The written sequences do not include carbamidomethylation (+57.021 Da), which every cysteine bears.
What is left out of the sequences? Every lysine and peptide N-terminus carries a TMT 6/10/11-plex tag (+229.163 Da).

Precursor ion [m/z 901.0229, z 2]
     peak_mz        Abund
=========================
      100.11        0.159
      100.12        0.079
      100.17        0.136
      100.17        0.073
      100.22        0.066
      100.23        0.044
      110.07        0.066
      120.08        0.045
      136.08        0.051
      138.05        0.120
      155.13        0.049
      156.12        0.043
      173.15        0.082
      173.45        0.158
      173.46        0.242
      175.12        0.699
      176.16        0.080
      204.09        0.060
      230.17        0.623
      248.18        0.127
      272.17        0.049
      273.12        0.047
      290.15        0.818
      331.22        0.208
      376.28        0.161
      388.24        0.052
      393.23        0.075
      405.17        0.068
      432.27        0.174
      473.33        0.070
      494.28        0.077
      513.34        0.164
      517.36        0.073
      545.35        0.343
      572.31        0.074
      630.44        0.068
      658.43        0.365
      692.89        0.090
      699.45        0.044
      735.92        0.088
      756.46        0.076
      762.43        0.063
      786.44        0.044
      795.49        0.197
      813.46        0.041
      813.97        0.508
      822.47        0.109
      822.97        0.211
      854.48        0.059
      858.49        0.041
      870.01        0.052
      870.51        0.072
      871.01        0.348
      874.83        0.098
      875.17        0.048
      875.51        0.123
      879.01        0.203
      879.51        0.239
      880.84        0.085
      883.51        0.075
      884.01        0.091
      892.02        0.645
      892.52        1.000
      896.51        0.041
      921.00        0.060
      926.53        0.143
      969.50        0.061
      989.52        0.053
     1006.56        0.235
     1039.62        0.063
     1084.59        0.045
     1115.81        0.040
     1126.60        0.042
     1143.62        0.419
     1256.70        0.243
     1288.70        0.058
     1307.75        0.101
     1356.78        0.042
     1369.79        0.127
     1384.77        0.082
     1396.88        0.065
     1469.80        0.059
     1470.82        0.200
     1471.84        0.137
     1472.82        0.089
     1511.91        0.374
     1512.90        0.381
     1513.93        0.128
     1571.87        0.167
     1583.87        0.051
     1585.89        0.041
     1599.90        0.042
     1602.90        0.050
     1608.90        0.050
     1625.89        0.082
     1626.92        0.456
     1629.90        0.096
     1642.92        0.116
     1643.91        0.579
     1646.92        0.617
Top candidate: TTLLHMLKDDR
Match confidence: 99%
Modifications: only the fixed ones
Chemical formula: C73[13C]8H139N19[15N]2O22S
Theoretical neutral mass: 1800.0333 Da
Mass error: -1.2 ppm
Bond coverage: 10 of 10
Measured neutral mass: 1800.031 Da
Residues whose order the peaks leave open: none
Peak identities: imm H at 110.07; y1 at 175.12; whole tag at 230.17; y2-NH3 at 273.12; y2 at 290.15; b1 at 331.22; y3 at 405.17; b2 at 432.27; a3 at 517.36; b3 at 545.35; y7 2+ at 572.31; a4 at 630.44; b4 at 658.43; y10 2+ at 735.92; b9 2+ at 756.46; y4 at 762.43; b5 at 795.49; b10 2+ at 813.97; y5-NH3 at 858.49; y5 at 875.51; precursor-H2O 2+ at 892.02; precursor-NH3 2+ at 892.52; b6 at 926.53; y6-NH3 at 989.52; y6 at 1006.56; b7 at 1039.62; y7-NH3 at 1126.60; y7 at 1143.62; y8 at 1256.70; y9 at 1369.79; b8 at 1396.88; b9 at 1511.91; b9 isotope at 1512.90; b10 at 1626.92

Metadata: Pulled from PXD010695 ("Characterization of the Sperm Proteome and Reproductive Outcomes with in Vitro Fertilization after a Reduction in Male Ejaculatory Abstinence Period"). Sample species: Homo sapiens. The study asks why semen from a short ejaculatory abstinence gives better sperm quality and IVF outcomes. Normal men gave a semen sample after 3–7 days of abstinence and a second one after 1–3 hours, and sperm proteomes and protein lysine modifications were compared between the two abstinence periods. The proteins were cleaved with trypsin. Tandem mass spectra were obtained on Orbitrap Fusion by means of HCD fragmentation.